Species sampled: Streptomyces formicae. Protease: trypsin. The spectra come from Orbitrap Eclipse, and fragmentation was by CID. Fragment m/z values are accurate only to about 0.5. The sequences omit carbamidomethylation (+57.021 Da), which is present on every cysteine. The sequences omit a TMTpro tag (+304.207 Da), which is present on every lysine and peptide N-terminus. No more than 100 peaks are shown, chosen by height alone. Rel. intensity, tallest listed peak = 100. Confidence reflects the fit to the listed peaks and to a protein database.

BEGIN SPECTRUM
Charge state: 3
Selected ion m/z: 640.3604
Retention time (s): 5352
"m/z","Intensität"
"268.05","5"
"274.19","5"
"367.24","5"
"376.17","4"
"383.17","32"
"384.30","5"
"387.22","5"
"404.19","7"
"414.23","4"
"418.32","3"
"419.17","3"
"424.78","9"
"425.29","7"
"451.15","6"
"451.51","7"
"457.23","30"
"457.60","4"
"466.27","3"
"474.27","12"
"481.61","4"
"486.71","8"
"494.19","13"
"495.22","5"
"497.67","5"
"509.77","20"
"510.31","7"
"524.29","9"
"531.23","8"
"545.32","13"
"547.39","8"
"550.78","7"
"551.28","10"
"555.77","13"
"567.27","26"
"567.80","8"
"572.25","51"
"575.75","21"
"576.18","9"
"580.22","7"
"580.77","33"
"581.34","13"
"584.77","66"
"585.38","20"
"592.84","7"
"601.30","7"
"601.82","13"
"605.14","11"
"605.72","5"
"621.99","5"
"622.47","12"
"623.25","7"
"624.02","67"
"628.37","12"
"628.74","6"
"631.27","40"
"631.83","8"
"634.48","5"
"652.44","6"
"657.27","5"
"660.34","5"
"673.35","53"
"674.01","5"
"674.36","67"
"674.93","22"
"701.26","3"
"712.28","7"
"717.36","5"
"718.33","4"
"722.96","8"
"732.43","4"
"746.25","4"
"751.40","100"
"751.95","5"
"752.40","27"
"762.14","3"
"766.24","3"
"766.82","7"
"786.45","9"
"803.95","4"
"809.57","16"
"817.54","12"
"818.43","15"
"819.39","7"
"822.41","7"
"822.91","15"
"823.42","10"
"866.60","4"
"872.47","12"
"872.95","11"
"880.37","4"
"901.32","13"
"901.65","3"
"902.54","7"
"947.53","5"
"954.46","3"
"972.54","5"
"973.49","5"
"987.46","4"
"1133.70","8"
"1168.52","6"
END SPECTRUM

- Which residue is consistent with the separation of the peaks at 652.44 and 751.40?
  Spacing 98.96 -> valine (V), residue mass 99.07.

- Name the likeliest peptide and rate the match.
  VFTVPVADLTDPANR (prob. 0.90)

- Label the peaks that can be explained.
  404.19 is b1, 424.78 is b5^2, 451.15 is y8^2, 457.23 is y4, 474.27 is b6^2, 486.71 is y9^2, 509.77 is b7^2, 551.28 is b2, 567.27 is b8^2, 572.25 is y5, 575.75 is y11-H2O^2, 584.77 is y11^2, 624.02 is b9^2, 652.44 is b3, 673.35 is y6, 674.36 is b10^2, 722.96 is b11-H2O^2, 751.40 is b4, 786.45 is y7, 872.95 is b14^2, 901.32 is y8, 947.53 is b6, 972.54 is y9, 1133.70 is b8, 1168.52 is y11